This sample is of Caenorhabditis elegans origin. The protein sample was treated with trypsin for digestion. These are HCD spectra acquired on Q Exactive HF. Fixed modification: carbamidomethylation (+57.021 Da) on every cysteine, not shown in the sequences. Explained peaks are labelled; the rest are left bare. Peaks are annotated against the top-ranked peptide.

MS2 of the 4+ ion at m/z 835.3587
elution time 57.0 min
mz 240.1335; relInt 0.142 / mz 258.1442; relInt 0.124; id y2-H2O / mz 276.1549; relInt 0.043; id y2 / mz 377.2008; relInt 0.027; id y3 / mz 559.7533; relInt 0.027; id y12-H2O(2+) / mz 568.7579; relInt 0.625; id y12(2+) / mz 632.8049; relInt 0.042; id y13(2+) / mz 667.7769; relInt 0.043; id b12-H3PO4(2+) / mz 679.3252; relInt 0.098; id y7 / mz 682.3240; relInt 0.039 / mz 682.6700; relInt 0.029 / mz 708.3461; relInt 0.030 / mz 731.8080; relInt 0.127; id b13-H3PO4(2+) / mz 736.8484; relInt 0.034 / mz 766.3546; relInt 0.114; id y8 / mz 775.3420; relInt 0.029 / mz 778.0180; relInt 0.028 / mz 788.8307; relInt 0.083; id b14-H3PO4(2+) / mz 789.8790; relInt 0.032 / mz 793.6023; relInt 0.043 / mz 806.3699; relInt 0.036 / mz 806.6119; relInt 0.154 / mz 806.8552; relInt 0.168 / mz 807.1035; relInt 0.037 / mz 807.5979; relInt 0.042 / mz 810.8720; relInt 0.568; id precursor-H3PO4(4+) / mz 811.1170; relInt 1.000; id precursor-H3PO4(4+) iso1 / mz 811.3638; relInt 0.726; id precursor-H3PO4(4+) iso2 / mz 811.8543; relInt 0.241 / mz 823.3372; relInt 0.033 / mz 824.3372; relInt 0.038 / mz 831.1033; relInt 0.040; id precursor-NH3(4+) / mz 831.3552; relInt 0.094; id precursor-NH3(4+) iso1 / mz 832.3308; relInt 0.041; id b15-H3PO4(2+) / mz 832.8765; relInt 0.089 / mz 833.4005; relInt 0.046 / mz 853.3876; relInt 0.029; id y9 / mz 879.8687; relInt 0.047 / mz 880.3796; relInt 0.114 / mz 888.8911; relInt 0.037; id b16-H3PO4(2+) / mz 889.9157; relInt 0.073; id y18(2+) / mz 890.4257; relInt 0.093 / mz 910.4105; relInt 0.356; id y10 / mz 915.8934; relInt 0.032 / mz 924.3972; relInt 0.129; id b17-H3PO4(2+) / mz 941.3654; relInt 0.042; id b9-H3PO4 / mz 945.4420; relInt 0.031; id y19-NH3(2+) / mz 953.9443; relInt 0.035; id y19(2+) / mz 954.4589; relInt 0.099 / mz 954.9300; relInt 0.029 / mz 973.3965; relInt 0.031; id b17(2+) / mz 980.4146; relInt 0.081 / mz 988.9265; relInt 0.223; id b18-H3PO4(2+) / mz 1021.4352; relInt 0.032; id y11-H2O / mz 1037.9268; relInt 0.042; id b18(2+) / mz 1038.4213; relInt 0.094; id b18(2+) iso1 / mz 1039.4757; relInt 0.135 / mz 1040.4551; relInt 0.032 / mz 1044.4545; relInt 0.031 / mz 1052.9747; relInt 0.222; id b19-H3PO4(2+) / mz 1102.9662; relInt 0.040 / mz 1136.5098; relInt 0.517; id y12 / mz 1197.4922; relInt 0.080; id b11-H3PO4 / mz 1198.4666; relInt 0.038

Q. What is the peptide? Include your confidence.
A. S(ph)GGDDDRQQQQHQNSIAEKPEGSSSGSATEK [0.99]

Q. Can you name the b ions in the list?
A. b17 and b18.

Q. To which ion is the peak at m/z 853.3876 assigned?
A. m/z 853.3876 is y9: the last 9 residues (SSSGSATEK), charge 1+.